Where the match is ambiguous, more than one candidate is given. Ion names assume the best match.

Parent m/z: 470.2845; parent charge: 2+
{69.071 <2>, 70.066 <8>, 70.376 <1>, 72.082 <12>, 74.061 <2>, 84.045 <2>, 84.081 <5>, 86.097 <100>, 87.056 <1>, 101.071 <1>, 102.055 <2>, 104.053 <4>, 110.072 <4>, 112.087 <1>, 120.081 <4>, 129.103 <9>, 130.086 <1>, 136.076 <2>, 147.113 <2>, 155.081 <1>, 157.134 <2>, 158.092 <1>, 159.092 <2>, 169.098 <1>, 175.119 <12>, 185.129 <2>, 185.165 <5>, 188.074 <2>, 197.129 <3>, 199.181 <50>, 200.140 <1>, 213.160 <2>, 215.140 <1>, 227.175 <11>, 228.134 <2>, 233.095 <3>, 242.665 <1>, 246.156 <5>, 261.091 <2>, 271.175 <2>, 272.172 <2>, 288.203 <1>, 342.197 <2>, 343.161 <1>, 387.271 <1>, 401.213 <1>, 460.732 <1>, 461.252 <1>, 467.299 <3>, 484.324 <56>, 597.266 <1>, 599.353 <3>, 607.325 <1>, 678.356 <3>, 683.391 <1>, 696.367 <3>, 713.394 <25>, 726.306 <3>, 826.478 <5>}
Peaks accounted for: immonium L/I at 86.097, y4+ at 484.324, a2+ at 199.181, y6+ at 713.394, y1+ at 175.119, immonium V at 72.082, b2+ at 227.175, immonium P at 70.066, internal VI-CO at 185.165, y7+ at 826.478, y5+ at 599.353, y4-NH3+ at 467.299, y6-NH3+ at 696.367, internal PV at 197.129, internal VI at 213.160, internal IN at 228.134, y2-NH3+ at 271.175, y2+ at 288.203, immonium N at 87.056, y1-NH3+ at 158.092, internal IND at 343.161, immonium R-NH3 at 112.087, y4++ at 242.665, y3+ at 387.271, internal IN-CO at 200.140
Possible sequences: {"IINDPVIR": "almost certain"}
Modifications: none
Elemental formula: C42H74N12O12
Theoretical neutral mass: 938.5549 Da
Mass error: -0.5 ppm
Backbone bonds with an ion: 7 of 7
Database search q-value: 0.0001

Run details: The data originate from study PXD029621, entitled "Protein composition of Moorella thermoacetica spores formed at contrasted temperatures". The sample originates from Moorella thermoacetica ATCC 39073. Experimental condition: strain: ATCC 39073; material: spores; treatment: sporulation at 55 °C; medium: meat liver agar; extract: total spore protein extract. Proteins were proteolysed with trypsin. Fragmentation: HCD; instrument: Exactive Plus.